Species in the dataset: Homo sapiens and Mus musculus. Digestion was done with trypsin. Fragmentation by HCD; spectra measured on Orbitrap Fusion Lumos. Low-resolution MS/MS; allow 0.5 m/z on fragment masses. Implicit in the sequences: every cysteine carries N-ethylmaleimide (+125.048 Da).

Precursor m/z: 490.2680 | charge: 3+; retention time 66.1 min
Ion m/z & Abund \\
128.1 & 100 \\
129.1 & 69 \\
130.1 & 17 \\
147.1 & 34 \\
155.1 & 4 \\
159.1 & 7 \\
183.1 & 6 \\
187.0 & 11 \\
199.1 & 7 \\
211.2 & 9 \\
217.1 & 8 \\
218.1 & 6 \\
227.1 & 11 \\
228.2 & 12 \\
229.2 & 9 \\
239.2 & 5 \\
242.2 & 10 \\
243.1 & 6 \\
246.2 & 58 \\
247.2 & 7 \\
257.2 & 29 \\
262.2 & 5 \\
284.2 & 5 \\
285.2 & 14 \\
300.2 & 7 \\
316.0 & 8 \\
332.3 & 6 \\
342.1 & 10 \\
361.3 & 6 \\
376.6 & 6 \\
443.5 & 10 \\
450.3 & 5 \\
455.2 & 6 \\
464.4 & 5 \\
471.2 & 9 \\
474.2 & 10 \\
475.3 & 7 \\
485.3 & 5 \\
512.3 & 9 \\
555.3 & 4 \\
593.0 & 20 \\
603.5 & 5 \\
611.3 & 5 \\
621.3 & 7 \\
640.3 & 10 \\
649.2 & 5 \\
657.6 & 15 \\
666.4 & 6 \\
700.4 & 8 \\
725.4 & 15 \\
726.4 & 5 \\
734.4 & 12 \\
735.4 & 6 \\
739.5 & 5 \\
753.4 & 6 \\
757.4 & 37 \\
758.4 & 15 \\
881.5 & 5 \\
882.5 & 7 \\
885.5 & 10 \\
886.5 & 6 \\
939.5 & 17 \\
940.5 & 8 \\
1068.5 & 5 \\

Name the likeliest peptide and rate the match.
[Acetyl]-LEGELKGPELDVK
Match confidence: 85%

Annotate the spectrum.
128.1 is a1+; 246.2 is y2+; 757.4 is y7+; 147.1 is y1+; 257.2 is a2+; 593.0 is y11++; 758.4 is y7+ iso1; 657.6 is y12++; 285.2 is b2+; 228.2 is y2-H2O+; 474.2 is y4+; 443.5 is y8++; 342.1 is b3+; 885.5 is y8+; 471.2 is b4+; 700.4 is y6+; 886.5 is y8+ iso1; 361.3 is y3+

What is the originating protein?
Neuroblast differentiation-associated protein AHNAK (AHNAK, Q09666, Homo sapiens), residues 2337 to 2349.

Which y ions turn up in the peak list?
y1, y2, y3, y4, y6, y7, y8, y11 and y12.

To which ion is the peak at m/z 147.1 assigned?
Identity of m/z 147.1: y1+ - the last residue (K), charge 1+.